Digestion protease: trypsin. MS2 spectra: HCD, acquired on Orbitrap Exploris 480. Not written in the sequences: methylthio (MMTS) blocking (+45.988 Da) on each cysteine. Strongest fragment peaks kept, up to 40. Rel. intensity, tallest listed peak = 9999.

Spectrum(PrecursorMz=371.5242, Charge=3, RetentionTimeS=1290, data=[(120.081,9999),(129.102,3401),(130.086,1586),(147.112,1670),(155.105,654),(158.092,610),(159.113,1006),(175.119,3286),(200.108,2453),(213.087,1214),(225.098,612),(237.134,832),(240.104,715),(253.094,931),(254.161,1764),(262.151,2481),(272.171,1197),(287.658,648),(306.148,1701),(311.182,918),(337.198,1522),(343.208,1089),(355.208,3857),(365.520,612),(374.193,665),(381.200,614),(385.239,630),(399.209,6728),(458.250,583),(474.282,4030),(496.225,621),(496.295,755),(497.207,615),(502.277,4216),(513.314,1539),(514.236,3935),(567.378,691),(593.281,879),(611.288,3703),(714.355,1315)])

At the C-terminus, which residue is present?
Residue: arginine (R).

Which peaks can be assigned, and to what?
120.081 = immonium F; 158.092 = y1-NH3; 175.119 = y1; 200.108 = y3^2; 213.087 = PD internal; 225.098 = HS internal; 237.134 = b2-NH3; 253.094 = DH internal; 254.161 = b2; 262.151 = y2; 306.148 = y5^2; 337.198 = b3-H2O; 355.208 = b3; 365.520 = parent-H2O^3; 381.200 = y3-H2O; 399.209 = y3; 474.282 = a4; 496.225 = y4-H2O; 497.207 = y4-NH3; 502.277 = b4; 514.236 = y4; 593.281 = y5-H2O; 611.288 = y5; 714.355 = b6

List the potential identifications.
{"RPTFPDHSR": "99%"}